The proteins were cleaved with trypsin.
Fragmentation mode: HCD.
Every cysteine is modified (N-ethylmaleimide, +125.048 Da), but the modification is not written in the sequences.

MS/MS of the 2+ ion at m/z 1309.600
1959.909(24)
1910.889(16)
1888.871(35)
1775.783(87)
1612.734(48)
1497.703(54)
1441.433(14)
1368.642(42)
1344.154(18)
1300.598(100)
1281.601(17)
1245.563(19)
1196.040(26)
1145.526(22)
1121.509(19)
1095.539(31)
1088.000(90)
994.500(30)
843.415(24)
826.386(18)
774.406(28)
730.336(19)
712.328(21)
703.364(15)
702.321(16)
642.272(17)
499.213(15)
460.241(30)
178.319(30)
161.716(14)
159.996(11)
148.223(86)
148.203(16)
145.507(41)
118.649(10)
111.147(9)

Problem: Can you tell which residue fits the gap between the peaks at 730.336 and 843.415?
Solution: Subtraction gives 113.079, which matches the residue mass of leucine or isoleucine (L/I) (113.084).

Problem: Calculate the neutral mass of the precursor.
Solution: Using (m/z − 1.00728) × 2, the mass is 2617.185 Da.

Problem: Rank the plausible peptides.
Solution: AGVTDNTAIYDESWTGYASRPESK
Confidence in the match: 0.99
Also possible: none found

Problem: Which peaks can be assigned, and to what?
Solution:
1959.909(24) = y17
1910.889(16) = n/a
1888.871(35) = y16
1775.783(87) = y15
1612.734(48) = y14
1497.703(54) = y13
1441.433(14) = n/a
1368.642(42) = y12
1344.154(18) = n/a
1300.598(100) = precursor-H2O²⁺
1281.601(17) = y11
1245.563(19) = y22²⁺
1196.040(26) = y21²⁺
1145.526(22) = y20²⁺
1121.509(19) = b11
1095.539(31) = y10
1088.000(90) = y19²⁺
994.500(30) = y9
843.415(24) = b9
826.386(18) = b9-NH3
774.406(28) = y7
730.336(19) = b8
712.328(21) = b8-H2O
703.364(15) = y6
702.321(16) = n/a
642.272(17) = b7-NH3
499.213(15) = n/a
460.241(30) = y4
178.319(30) = n/a
161.716(14) = n/a
159.996(11) = n/a
148.223(86) = n/a
148.203(16) = n/a
145.507(41) = n/a
118.649(10) = n/a
111.147(9) = n/a

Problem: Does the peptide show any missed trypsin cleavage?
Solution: The peptide contains none.

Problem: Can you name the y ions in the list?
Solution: y4, y6, y7, y9, y10, y11, y12, y13, y14, y15, y16, y17, y19, y20, y21 and y22.

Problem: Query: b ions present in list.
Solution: b8, b9 and b11.